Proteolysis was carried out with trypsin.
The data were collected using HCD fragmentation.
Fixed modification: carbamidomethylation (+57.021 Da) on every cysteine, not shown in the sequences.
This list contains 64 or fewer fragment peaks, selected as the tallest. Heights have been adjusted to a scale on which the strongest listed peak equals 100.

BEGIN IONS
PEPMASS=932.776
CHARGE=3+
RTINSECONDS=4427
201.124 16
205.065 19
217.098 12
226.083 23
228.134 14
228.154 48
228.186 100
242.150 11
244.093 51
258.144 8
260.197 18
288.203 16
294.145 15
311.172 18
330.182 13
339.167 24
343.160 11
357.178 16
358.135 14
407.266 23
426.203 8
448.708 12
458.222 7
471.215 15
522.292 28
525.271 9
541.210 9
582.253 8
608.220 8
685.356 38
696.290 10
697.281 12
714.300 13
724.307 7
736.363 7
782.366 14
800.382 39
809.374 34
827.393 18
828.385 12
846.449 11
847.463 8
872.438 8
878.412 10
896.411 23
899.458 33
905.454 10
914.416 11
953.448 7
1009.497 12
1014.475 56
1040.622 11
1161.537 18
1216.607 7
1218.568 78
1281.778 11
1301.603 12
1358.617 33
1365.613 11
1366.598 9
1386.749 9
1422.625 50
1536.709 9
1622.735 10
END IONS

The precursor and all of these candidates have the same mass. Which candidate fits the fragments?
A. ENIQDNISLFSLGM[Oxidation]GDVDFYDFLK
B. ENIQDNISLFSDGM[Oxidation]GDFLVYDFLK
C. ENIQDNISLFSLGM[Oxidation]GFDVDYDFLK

Answer: C
A count of matched b and y ions gives 14 for A, 11 for B and 17 for C.

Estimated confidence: very high, 99%
Peak assignments:
1218.57 → y10
1014.48 → y8
244.09 → b2
1422.63 → y12
800.38 → y6
685.36 → y5
809.37 → b7-H2O
899.46 → y7
522.29 → y4
339.17 → b3-H2O
226.08 → b2-H2O
896.41 → b8-H2O
407.27 → y3
205.07 → internal GM[Oxidation]
1161.54 → y9
827.39 → b7
260.20 → y2
201.12 → internal IS
357.18 → b3
358.14 → internal QDN
782.37 → y6-H2O
228.13 → internal NI
714.30 → b6
697.28 → b6-NH3
1009.50 → b9-H2O
1301.60 → y11-CH4SO
343.16 → internal DNI
1365.61 → y11
914.42 → b8
242.15 → internal IQ
696.29 → b6-H2O
1622.74 → y14
582.25 → b5-H2O
258.14 → internal SLG